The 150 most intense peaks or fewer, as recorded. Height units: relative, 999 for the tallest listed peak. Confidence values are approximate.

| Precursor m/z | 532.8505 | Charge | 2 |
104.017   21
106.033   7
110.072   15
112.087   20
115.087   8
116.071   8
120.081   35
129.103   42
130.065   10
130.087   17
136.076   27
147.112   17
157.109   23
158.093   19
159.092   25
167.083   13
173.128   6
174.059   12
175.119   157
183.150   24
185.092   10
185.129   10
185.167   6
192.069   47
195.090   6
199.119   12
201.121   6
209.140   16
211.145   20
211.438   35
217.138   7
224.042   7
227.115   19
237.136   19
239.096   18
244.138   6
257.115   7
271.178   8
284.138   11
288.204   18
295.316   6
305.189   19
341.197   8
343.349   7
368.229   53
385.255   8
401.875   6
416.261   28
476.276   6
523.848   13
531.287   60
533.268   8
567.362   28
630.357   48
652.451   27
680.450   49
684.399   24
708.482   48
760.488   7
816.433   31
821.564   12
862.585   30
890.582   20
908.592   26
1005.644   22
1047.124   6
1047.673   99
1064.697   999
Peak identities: 112.087: R-NH3 immonium; 157.109: y1-H2O; 158.093: y1-NH3; 175.119: y1; 227.115: b2-NH3; 244.138: b2; 271.178: y2-NH3; 288.204: y2; 368.229: y3-NH3; 385.255: y3; 523.848: precursor-H2O^2+; 567.362: b5; 652.451: a6; 680.450: b6; 708.482: y6; 821.564: y7; 862.585: a8; 890.582: b8; 908.592: y8; 1064.697: precursor
Candidate sequences:
* RSIPLLPLR (0.99)
Explained intensity: 63%
Bonds covered: 7 of 8
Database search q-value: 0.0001
From protein: Lon protease 1 (lon1, P37945)
Location: 7-15
Species: Bacillus subtilis

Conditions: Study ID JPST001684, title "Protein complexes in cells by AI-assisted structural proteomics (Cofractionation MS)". Sample species: Bacillus subtilis subsp. subtilis str. 168. B. subtilis 168 cells crosslinked in cell with DSSO or untreated, lysed, native size-exclusion co-fractionation, trypsin digestion, C18 cleanup; label-free LC-MS/MS on Q Exactive HF with Ultimate 3000, 90 min gradient; MaxQuant peak lists. Conditions of this sample: strain: 168. The protease here was trypsin.